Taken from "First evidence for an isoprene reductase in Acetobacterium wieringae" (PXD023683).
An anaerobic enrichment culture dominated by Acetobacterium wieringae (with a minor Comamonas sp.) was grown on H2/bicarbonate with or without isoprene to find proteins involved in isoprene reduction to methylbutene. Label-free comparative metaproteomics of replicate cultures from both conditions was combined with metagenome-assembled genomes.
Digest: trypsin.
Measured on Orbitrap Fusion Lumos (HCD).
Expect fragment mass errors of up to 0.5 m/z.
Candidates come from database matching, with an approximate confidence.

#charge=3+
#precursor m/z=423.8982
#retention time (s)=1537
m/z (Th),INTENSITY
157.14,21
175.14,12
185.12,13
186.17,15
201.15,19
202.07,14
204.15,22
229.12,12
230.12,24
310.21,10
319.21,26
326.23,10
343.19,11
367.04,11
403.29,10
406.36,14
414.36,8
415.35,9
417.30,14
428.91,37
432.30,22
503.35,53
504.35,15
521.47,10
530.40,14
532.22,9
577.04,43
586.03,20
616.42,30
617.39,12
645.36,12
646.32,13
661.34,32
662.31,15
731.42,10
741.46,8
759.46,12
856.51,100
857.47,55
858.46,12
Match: VEGKPNDLIER [0.99]
Chemical formula: C54H92N16O19
Theoretical neutral mass: 1268.6725 Da
Intensity explained: 48%
Bonds covered: 8 of 10
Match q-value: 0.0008
Precursor neutral mass: 1268.673 Da
Fragment matches: y1 = 175.14 | y3 = 417.30 | y4 = 530.40 | y5 = 645.36 | y6 = 759.46 | y7 = 856.51 | y7²⁺ = 428.91 | y9²⁺ = 521.47 | y10²⁺ = 586.03 | b2 = 229.12 | b4 = 414.36 | y1-H2O = 157.14 | y10-H2O²⁺ = 577.04 | a2 = 201.15 | y7 M+1 = 857.47